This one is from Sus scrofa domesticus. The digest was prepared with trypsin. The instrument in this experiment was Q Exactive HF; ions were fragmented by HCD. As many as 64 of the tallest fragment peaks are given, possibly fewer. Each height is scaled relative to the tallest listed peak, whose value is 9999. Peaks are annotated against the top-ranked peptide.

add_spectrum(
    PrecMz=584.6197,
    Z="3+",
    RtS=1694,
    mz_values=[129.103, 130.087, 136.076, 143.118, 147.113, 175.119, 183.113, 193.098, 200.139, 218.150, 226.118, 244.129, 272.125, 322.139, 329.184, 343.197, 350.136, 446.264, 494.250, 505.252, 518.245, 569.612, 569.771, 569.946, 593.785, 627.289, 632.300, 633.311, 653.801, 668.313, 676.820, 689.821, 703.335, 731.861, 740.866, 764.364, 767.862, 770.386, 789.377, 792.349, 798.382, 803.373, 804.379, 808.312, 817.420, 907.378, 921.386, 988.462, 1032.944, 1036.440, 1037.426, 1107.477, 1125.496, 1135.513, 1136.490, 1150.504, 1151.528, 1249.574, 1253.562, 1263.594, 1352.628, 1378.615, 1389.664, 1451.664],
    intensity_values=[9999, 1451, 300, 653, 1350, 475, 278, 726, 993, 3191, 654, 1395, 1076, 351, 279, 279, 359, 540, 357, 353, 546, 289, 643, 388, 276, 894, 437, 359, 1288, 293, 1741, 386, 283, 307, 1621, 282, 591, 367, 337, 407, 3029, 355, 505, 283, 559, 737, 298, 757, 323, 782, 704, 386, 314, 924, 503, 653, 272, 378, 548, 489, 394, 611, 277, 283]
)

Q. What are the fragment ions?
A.
- 129.103: a1
- 130.087: y1-NH3
- 136.076: imm(Y)
- 147.113: y1
- 200.139: y2-H2O
- 218.150: y2
- 244.129: a2
- 272.125: b2
- 329.184: y3-H2O
- 343.197: DKV internal
- 446.264: y4
- 494.250: y12³⁺
- 505.252: y8²⁺
- 569.771: y9²⁺
- 627.289: y10²⁺
- 653.801: b10²⁺
- 668.313: y11-NH3²⁺
- 676.820: y11²⁺
- 703.335: b11²⁺
- 731.861: y12-H2O²⁺
- 740.866: y12²⁺
- 767.862: b12²⁺
- 789.377: y13-H2O²⁺
- 798.382: y13²⁺
- 803.373: b13²⁺
- 1253.562: y10
- 1352.628: y11

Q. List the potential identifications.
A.
* [Carbamidomethyl]-VDKVDEERYDVEAK (confidence 85%)